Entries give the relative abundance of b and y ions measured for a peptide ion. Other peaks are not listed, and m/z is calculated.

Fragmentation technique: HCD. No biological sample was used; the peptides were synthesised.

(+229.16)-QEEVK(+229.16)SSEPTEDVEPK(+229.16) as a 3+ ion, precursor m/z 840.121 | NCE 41
- {358.23, 12} [b1]
- {376.28, 25} [y1]
- {473.33, 100} [y2]
- {487.27, 13} [b2]
- {536.82, 4} [b5++]
- {580.34, 5} [b6++]
- {602.37, 11} [y3]
- {616.31, 23} [b3]
- {623.86, 7} [b7++]
- {688.38, 13} [b8++]
- {701.44, 12} [y4]
- {715.38, 11} [b4]
- {736.90, 3} [b9++]
- {816.47, 5} [y5]
- {909.46, 19} [b12++]
- {959.00, 3} [b13++]
- {1143.61, 5} [y8]

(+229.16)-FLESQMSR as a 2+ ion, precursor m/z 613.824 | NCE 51
- {175.12, 77} [y1]
- {262.15, 18} [y2]
- {377.24, 100} [b1]
- {393.19, 11} [y3]
- {490.32, 64} [b2]
- {608.28, 17} [y5]
- {619.37, 71} [b3]
- {706.40, 17} [b4]
- {737.32, 4} [y6]
- {834.46, 3} [b5]
- {850.41, 4} [y7]

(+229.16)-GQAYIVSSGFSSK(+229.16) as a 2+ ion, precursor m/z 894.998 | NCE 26
- {287.19, 15} [b1]
- {376.28, 29} [y1]
- {415.25, 37} [b2]
- {463.31, 24} [y2]
- {486.29, 49} [b3]
- {550.34, 31} [y3]
- {649.35, 81} [b4]
- {697.41, 10} [y4]
- {754.43, 30} [y5]
- {762.43, 89} [b5]
- {841.46, 35} [y6]
- {861.50, 84} [b6]
- {928.49, 100} [y7]
- {948.54, 27} [b7]
- {1027.56, 79} [y8]
- {1035.57, 13} [b8]
- {1092.59, 9} [b9]
- {1140.65, 39} [y9]
- {1239.66, 13} [b10]
- {1303.71, 29} [y10]
- {1326.69, 9} [b11]
- {1374.75, 16} [y11]
- {1413.72, 6} [b12]
- {1502.81, 5} [y12]

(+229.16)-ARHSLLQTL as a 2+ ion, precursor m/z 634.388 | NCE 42
- {132.10, 27} [y1]
- {233.15, 34} [y2]
- {301.21, 7} [b1]
- {341.20, 65} [b4++]
- {397.75, 95} [b5++]
- {454.29, 92} [b6++]
- {457.31, 27} [b2]
- {518.32, 100} [b7++]
- {568.84, 10} [b8++]
- {594.37, 7} [b3]
- {681.40, 15} [b4]
- {794.48, 42} [b5]
- {811.47, 5} [y7]
- {907.57, 39} [b6]
- {1035.63, 8} [b7]

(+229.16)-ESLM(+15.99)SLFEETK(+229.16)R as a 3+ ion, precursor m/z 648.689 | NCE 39
- {175.12, 100} [y1]
- {266.69, 20} [y2++]
- {317.22, 80} [y3++]
- {359.21, 80} [b1]
- {381.74, 100} [y4++]
- {446.24, 60} [b2]
- {559.33, 60} [b3]
- {576.33, 60} [y7++]
- {619.85, 40} [y8++]
- {762.47, 20} [y4]
- {793.40, 40} [b5]
- {1038.58, 20} [y6]

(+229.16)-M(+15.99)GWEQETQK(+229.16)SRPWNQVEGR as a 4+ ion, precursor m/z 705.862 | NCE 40
- {175.12, 49} [y1]
- {232.14, 100} [y2]
- {361.18, 11} [y3]
- {377.21, 4} [b1]
- {434.23, 5} [b2]
- {460.25, 12} [y4]
- {493.25, 8} [y8++]
- {529.30, 8} [y11+++]
- {571.30, 12} [y9++]
- {571.98, 7} [y12+++]
- {588.31, 11} [y5]
- {605.67, 27} [y13+++]
- {614.81, 7} [y10++]
- {620.31, 10} [b3]
- {648.68, 4} [y14+++]
- {691.37, 19} [y15+++]
- {702.35, 33} [y6]
- {734.38, 12} [y16+++]
- {749.35, 10} [b4]
- {793.44, 12} [y11++]
- {796.41, 8} [y17+++]
- {815.41, 47} [y18+++]
- {857.47, 15} [y12++]
- {888.43, 18} [y7]
- {907.99, 22} [y13++]
- {972.52, 12} [y14++]
- {985.48, 79} [y8]
- {1036.55, 15} [y15++]
- {1101.07, 11} [y16++]
- {1222.62, 30} [y18++]

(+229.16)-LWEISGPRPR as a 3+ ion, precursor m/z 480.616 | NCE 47
- {175.12, 36} [y1]
- {272.17, 44} [y2]
- {291.68, 5} [y5++]
- {335.19, 4} [y6++]
- {343.25, 100} [b1]
- {391.74, 12} [y7++]
- {525.33, 5} [y4]
- {529.33, 64} [b2]
- {549.30, 11} [y9++]
- {582.35, 8} [y5]
- {658.38, 64} [b3]
- {669.38, 14} [y6]
- {771.46, 4} [b4]
- {782.46, 8} [y7]

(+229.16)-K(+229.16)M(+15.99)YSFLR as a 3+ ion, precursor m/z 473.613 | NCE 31
- {175.12, 100} [y1]
- {288.20, 3} [y2]
- {294.22, 24} [b1++]
- {367.74, 8} [b2++]
- {435.27, 9} [y3]
- {449.27, 6} [b3++]
- {492.78, 21} [b4++]
- {522.30, 7} [y4]
- {566.32, 52} [b5++]
- {622.86, 26} [b6++]
- {685.37, 8} [y5]
- {832.40, 3} [y6]

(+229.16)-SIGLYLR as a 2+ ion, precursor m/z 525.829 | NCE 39
- {175.12, 100} [y1]
- {288.20, 6} [y2]
- {317.20, 22} [b1]
- {430.29, 9} [b2]
- {451.27, 4} [y3]
- {487.31, 31} [b3]
- {564.35, 2} [y4]
- {600.39, 60} [b4]
- {621.37, 10} [y5]
- {734.46, 8} [y6]
- {763.46, 38} [b5]
- {876.54, 9} [b6]